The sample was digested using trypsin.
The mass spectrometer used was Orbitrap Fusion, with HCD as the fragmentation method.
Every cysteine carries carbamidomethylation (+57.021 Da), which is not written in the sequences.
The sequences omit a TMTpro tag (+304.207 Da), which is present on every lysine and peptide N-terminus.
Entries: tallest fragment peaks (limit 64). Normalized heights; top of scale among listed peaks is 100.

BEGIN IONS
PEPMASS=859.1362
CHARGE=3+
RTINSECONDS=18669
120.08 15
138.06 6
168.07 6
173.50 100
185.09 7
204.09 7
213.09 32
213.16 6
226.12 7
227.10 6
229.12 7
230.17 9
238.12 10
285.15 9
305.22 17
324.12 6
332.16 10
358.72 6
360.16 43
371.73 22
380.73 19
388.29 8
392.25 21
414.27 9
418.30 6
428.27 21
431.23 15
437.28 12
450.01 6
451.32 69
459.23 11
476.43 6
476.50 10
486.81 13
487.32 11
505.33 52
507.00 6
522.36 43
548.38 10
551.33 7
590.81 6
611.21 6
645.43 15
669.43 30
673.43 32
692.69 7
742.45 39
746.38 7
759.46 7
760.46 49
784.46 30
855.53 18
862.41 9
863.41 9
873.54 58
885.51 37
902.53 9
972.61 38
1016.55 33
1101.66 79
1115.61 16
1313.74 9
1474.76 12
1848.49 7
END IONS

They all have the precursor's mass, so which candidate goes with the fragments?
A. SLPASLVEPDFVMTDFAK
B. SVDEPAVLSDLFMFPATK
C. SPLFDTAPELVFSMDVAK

Selected: A, SLPASLVEPDFVMTDFAK. Matching the b and y ions to the spectrum gives 16 for A, 3 for B and 4 for C.

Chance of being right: 99%
Fragment annotation: immonium F = 120.08, PD-CO internal = 185.09, PD internal = 213.09, LV internal = 213.16, EP internal = 227.10, VE internal = 229.12, cleaved tag = 305.22, VMT internal = 332.16, PDF internal = 360.16, b1 = 392.25, y1 = 451.32, PDFV internal = 459.23, b2-H2O = 487.32, b2 = 505.33, y2 = 522.36, a4 = 645.43, y3 = 669.43, b4 = 673.43, b5-H2O = 742.45, b5 = 760.46, y4 = 784.46, b6-H2O = 855.53, b6 = 873.54, y5 = 885.51, b7 = 972.61, y6 = 1016.55, b8 = 1101.66, y7 = 1115.61, b10 = 1313.74, y10 = 1474.76